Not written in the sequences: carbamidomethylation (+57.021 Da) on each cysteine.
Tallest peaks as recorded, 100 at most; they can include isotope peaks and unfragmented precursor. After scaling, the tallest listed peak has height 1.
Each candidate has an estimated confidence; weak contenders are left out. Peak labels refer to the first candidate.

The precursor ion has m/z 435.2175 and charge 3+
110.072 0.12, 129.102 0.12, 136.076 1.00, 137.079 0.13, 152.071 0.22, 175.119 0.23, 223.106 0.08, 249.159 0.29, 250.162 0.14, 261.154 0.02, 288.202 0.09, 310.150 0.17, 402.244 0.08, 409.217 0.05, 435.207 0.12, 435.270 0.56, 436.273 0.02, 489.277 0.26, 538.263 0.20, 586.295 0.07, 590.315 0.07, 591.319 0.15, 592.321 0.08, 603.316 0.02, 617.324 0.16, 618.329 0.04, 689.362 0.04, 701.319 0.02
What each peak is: 110.072: H immonium; 136.076: Y immonium; 137.079: Y immonium iso1; 175.119: y1; 288.202: y2; 310.150: b3; 402.244: y3; 409.217: b4; 489.277: y4; 538.263: b5; 586.295: y5-NH3; 603.316: y5; 701.319: b6
Candidates, best first:
- TAHVEYNSNIR, probability 0.99
Share of listed intensity explained: 54% | Cleavages seen: 8 of 10

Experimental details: The sample analysed here came from Pseudomonas putida KT2440. Sample details: strain: PaW85 (KT2440 isogenic); material: whole cells; genotype: wild type; medium: M9 glucose + casamino acids; time: mid-log phase. Cleaved with trypsin. The mass spectrometer used for acquisition was LTQ Orbitrap XL.